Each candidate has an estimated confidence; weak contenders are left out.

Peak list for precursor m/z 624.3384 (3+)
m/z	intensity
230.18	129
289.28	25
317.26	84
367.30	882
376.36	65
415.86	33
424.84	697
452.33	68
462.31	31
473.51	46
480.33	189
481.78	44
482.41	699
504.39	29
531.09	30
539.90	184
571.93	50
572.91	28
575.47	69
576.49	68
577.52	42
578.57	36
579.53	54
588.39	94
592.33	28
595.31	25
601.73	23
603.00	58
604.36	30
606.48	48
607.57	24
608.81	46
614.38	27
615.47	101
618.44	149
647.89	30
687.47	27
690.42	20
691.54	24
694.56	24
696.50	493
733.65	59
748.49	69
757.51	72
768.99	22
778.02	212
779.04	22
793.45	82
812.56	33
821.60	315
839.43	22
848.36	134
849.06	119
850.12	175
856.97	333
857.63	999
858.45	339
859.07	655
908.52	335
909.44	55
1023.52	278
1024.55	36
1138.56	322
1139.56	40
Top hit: (tmt)-SYPSEDDDK(tmt)K(tmt)
ID confidence: 99%
Formula: C73[13C]12H134N15[15N]3O28 | Calculated mass: 1869.9929 Da | Precursor error: +0.3 ppm | Matched intensity: 54% | Backbone bonds with an ion: 9 of 9 | Organism: Homo sapiens | Measured neutral mass: 1869.993 Da | Residues whose order the peaks leave open: none
Fragment ions:
- y1, 376.36
- y2, 733.65
- y2 2+, 367.30
- y3 2+, 424.84
- y4 2+, 482.41
- y5 2+, 539.90
- y6 2+, 604.36
- y7 2+, 647.89
- y8 2+, 696.50
- y9 2+, 778.02
- b1, 317.26
- b2, 480.33
- b5, 793.45
- b6, 908.52
- b7, 1023.52
- b8, 1138.56
- b9 2+, 748.49
- y8-H2O 2+, 687.47
- b2-H2O, 462.31
- a1, 289.28
- a2, 452.33
- prec-H2O 3+, 618.44
- b6 isotope, 909.44
- b7 isotope, 1024.55
- b8 isotope, 1139.56

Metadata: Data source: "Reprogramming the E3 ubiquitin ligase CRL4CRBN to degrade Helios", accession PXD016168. Sample: Homo sapiens. Recorded for this sample: run type: fraction series; strain: Jurkat; material: cells; health: T-cell acute lymphoblastic leukemia cell line; time: 4 hours; tmt channels: vehicle (DMSO) x3, ALV1 1 µM, ALV2 1 µM; fraction: 20. Proteins were cut into peptides with trypsin. Run on Orbitrap Fusion Lumos, fragmented with CID. Fragments were measured at unit resolution, so match them within 0.5 m/z.